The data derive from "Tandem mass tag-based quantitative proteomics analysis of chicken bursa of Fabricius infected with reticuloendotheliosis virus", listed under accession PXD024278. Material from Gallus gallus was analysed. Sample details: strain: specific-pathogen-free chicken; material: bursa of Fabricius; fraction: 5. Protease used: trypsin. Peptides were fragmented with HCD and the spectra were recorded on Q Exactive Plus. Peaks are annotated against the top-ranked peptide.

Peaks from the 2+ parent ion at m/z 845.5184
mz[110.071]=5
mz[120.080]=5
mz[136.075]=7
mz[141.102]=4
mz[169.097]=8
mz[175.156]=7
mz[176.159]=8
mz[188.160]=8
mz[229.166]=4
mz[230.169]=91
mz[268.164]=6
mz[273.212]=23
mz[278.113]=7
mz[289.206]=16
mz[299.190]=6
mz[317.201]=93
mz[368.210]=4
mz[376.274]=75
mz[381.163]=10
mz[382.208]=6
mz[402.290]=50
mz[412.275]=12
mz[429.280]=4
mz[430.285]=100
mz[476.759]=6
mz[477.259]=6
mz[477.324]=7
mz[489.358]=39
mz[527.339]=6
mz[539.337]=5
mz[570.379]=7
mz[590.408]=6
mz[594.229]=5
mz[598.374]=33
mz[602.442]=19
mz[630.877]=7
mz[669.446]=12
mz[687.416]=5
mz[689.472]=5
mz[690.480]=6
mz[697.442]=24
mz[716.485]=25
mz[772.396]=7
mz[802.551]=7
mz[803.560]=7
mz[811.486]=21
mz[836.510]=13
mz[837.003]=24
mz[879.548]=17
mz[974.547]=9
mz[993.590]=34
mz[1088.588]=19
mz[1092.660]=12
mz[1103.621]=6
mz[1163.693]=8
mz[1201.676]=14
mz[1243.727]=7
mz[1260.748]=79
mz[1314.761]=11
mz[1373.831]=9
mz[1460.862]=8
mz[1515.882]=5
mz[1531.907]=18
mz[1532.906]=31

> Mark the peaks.
376.274 is y1; 489.358 is y2; 602.442 is y3; 716.485 is y4; 879.548 is y5; 993.590 is y6; 1092.660 is y7; 1163.693 is y8; 1260.748 is y9; 630.877 is y9^2; 1373.831 is y10; 687.416 is y10^2; 317.201 is b1; 430.285 is b2; 527.339 is b3; 598.374 is b4; 697.442 is b5; 811.486 is b6; 974.547 is b7; 1088.588 is b8; 1201.676 is b9; 1314.761 is b10; 1243.727 is y9-NH3; 412.275 is b2-H2O; 289.206 is a1; 402.290 is a2; 570.379 is a4; 669.446 is a5; 836.510 is precursor-H2O^2; 837.003 is precursor-NH3^2; 141.102 is PA-CO internal; 169.097 is PA internal; 268.164 is PAV internal; 278.113 is NY internal; 382.208 is PAVN internal; 136.075 is imm. Y; 230.169 is tag ion

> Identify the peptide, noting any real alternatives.
[+229.1629]-SLPAVNYNLLK[+229.1629]
Probability correct: 0.99

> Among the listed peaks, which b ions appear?
b1, b2, b3, b4, b5, b6, b7, b8, b9 and b10.

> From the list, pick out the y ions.
y1, y2, y3, y4, y5, y6, y7, y8, y9 and y10.

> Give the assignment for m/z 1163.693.
The peak at m/z 1163.693 belongs to y8, i.e. the last 8 residues (AVNYNLLK), charge 1+.